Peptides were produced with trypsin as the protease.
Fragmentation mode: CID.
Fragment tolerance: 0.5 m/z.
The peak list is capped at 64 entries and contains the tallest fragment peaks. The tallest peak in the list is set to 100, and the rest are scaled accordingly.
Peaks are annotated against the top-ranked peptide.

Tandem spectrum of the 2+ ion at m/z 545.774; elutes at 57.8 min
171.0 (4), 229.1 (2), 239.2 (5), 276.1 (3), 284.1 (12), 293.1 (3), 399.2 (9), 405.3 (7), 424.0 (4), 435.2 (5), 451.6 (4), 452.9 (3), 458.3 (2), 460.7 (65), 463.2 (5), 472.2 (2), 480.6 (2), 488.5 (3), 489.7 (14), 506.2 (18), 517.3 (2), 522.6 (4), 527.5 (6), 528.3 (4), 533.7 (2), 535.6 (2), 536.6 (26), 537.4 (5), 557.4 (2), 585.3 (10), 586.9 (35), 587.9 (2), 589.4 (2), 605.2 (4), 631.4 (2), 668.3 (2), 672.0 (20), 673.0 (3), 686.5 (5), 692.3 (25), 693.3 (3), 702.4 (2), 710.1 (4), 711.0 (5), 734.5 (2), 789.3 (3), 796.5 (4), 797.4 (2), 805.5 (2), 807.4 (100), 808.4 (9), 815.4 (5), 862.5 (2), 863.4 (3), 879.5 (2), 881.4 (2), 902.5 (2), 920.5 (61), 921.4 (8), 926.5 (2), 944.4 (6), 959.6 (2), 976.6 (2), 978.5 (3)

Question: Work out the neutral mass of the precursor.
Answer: 1089.533 Da = 2 × (m/z − 1.00728).

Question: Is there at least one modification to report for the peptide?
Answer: No, nothing to report.

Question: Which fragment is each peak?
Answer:
y2: 276.1
y3: 405.3
y4: 506.2
y5: 692.3
y6: 807.4
y7: 920.5
y7 2+: 460.7
b2: 171.0
b3: 284.1
b4: 399.2
b5: 585.3
b6: 686.5
b7: 815.4
b8: 944.4
y6-H2O: 789.3
b6-H2O: 668.3
b8-H2O: 926.5
p-H2O 2+: 536.6
y5 isotope: 693.3
y6 isotope: 808.4
y7 isotope: 921.4

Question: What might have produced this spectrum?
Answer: GLIDWTEEK (confident)

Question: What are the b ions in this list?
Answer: b2, b3, b4, b5, b6, b7 and b8.

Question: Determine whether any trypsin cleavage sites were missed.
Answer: The peptide contains none.

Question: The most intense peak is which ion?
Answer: mz=807.4; ion=y6; description=the last 6 residues (DWTEEK), charge 1+

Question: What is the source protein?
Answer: Putative multiple sugar transport system ATP-binding protein (SAMN02745229_01099, A0A1M5WP58, Butyrivibrio fibrisolvens), residues 115 to 123.